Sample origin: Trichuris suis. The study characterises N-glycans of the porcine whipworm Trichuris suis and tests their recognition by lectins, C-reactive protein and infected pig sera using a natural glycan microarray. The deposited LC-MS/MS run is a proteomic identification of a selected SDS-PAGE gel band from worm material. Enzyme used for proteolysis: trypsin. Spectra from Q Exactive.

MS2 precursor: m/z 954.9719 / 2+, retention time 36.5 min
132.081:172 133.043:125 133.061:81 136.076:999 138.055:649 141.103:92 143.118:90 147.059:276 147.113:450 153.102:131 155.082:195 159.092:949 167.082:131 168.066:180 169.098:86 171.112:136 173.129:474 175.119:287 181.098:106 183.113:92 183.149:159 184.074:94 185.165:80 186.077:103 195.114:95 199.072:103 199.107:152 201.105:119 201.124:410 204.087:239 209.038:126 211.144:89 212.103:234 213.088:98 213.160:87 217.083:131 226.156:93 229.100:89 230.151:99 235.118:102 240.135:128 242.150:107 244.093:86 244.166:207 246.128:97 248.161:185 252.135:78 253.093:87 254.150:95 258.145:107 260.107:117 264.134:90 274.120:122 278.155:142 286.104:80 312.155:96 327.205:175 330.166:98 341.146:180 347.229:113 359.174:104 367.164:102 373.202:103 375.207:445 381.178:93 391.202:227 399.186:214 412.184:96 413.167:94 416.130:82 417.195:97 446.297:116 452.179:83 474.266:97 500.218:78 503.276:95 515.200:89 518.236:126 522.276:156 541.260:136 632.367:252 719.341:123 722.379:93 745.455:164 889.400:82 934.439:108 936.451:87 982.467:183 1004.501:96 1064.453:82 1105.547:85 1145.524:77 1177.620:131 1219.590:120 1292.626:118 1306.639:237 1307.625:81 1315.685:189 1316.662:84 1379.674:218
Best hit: SLESLSDGQ[Deamidated]M[Oxidation]VLGEVVTK
Estimated probability: 90%
Precursor error: -5.5 ppm | Cleavages seen: 12 of 17 | From protein: phosphoenolpyruvate carboxykinase (GTP) (M513_02015, A0A085MIT4) | Neutral mass: 1907.929 Da
Assignments:
147.113	y1
248.161	y2
347.229	y3
446.297	y4
632.367	y6
745.455	y7
1177.620	y11
1292.626	y12
1379.674	y13
201.124	b2
330.166	b3
417.195	b4
230.151	y2-H2O
183.113	b2-H2O
312.155	b3-H2O
399.186	b4-H2O
173.129	a2